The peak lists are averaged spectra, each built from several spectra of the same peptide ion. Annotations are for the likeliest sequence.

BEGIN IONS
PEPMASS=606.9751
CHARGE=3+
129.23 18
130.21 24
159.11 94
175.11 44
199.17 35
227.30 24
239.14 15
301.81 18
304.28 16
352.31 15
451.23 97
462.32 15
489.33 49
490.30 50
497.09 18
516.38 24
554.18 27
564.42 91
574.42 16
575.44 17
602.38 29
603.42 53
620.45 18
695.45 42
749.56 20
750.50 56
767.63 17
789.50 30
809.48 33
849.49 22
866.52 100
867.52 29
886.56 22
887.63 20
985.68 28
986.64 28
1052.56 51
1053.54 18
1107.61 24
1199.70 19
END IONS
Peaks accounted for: y1 +R = 175.11 | y2 +E = 304.28 | y3 +F = 451.23 | y4 +L = 564.42 | y5 +M = 695.45 | y6 +N = 809.48 | y7 +G = 866.52 | y8 +W = 1052.56 | y9 +F = 1199.70 | b2^2 +QQ = 129.23 | b5 +IHL = 620.45 | b6 +F = 767.63 | y7-NH3 = 849.49 | b2-H2O = 239.14 | b3-H2O = 352.31 | b4-H2O = 489.33 | b4-NH3 = 490.30 | b5-H2O = 602.38 | b5-NH3 = 603.42 | b6-NH3 = 750.50 | b8-H2O^2 = 497.09 | b9-NH3 = 1107.61 | b12-H2O^2 or b6-H2O = 749.56 | imm W = 159.11 | y7 isotope = 867.52 | y8 isotope = 1053.54
Best candidate: QQIHLFWGNMLFER
Probability correct: 99%
Formula: C85H123N23O20S | Calculated monoisotopic mass: 1817.9035 Da | Share of listed intensity explained: 76% | Cleavages seen: 10 of 13 | Residues the ladder does not order: I3-L5

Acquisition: Sample source (organism): Zea mays. Fragmentation type: HCD. Expect fragment mass errors of up to 0.5 m/z.